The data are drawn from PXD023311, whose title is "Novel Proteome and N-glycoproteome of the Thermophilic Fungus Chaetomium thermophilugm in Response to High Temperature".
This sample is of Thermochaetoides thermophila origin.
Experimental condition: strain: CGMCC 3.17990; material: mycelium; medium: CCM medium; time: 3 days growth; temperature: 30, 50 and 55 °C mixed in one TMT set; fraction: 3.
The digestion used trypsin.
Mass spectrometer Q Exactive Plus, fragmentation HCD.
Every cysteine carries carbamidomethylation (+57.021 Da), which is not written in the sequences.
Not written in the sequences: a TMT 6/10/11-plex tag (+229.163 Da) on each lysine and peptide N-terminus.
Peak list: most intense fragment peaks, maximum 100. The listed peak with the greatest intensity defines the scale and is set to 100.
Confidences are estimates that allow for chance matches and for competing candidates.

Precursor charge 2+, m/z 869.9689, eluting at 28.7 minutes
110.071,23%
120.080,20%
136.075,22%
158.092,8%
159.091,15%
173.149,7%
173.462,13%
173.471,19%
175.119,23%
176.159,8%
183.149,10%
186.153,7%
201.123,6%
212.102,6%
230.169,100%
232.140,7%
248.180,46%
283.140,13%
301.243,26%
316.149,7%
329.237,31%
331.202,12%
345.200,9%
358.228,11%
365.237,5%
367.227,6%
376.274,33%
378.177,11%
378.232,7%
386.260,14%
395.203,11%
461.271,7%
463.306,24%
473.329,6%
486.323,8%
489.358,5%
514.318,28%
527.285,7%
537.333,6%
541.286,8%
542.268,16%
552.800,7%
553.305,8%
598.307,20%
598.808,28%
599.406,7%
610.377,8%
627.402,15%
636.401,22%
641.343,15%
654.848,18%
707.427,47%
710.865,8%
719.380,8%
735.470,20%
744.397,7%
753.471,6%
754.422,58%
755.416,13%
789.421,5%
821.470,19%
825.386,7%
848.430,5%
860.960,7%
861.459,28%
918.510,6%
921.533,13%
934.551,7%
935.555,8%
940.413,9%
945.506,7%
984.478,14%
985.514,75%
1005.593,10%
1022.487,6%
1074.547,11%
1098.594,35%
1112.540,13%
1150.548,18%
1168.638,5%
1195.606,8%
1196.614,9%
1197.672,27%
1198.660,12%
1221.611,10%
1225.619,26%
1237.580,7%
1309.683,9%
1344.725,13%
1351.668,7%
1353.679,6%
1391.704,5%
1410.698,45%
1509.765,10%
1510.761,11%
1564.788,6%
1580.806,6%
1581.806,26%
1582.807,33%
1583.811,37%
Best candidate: VGQLQDDIVFYGR
Confidence: 99%
Monoisotopic mass: 1737.9253 Da | Explained intensity: 45% | Bonds covered: 11 of 12 | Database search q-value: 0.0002 | Protein match: U3 small nucleolar RNA-associated protein 22 (CTHT_0016900, G0S2E0) | Stretches of unproven order: none
Fragment ions: 175.119: y1, 232.140: y2, 395.203: y3, 542.268: y4, 641.343: y5, 754.422: y6, 984.478: y8, 1112.540: y9, 1225.619: y10, 1353.679: y11, 1410.698: y12, 329.237: b1, 386.260: b2, 514.318: b3, 627.402: b4, 985.514: b7, 1098.594: b8, 1197.672: b9, 1344.725: b10, 158.092: y1-NH3, 378.177: y3-NH3, 610.377: b4-NH3, 301.243: a1, 486.323: a3, 599.406: a4, 860.960: precursor-H2O(2+), 861.459: precursor-NH3(2+), 120.080: Imm-F, 136.075: Imm-Y, 230.169: whole tag
Probable co-eluting peptide: HLGVVGECNIQYALNPFSK (3+, m/z 868.80): 376.274: y1, 463.306: y2, 537.333: b3, 636.401: b4, 707.427: y4, 735.470: b5, 821.470: y5, 921.533: b7, 934.551: y6, 1005.593: y7, 1195.606: b9